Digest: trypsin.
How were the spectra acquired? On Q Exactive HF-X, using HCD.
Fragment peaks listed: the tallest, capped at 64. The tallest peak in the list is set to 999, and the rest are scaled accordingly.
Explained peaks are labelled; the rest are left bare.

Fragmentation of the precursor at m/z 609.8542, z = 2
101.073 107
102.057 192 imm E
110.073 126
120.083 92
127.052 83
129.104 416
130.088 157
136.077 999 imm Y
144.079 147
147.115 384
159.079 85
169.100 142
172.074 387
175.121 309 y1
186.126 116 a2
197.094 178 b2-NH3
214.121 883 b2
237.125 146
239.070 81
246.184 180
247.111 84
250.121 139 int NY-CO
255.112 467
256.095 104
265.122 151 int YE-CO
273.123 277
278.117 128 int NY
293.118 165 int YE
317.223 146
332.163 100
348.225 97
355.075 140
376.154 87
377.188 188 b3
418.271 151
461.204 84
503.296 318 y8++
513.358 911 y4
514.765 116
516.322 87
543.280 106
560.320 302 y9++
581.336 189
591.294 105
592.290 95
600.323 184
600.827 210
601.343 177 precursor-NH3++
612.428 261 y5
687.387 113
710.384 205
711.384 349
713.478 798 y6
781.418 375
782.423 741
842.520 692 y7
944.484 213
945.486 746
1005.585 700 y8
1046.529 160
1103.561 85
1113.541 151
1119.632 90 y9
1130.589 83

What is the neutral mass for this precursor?
1217.694 Da, from (m/z − 1.00728) × 2.

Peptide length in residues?
The peptide is 10 residues long.

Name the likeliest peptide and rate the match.
VNYETVPLKR
Match probability: 0.99
Other possibilities: none
Likely co-fragmented peptide: NGTYAEYTAVK [z=2] - 147.115 = y1; 172.074 = b2; 246.184 = y2; 273.123 = b3; 317.223 = y3; 418.271 = y4; 581.336 = y5; 710.384 = y6; 781.418 = y7; 944.484 = y8